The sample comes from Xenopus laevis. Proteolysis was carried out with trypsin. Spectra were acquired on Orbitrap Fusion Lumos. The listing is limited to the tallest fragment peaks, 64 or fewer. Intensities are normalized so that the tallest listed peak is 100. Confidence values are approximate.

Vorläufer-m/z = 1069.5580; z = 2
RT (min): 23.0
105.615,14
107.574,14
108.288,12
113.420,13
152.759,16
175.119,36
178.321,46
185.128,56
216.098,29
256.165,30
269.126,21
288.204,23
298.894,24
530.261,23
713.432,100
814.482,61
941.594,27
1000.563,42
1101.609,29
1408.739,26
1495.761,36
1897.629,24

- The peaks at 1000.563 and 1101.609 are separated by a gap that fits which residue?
  The gap is 101.046, which matches threonine (T), residue mass 101.048.

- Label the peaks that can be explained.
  {"175.119": "y1 +R", "288.204": "y2 +L", "713.432": "y6", "814.482": "y7 +T", "1000.563": "y9 +SV", "1101.609": "y10 +T", "1408.739": "y13 +SGY", "1495.761": "y14 +S", "185.128": "b2 +AL", "256.165": "b3 +A", "216.098": "internal TN"}

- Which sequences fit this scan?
  ALATNTASSGYTSVTPQSILR
Posterior probability: 0.99
Close rivals: -

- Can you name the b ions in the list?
  b2 and b3.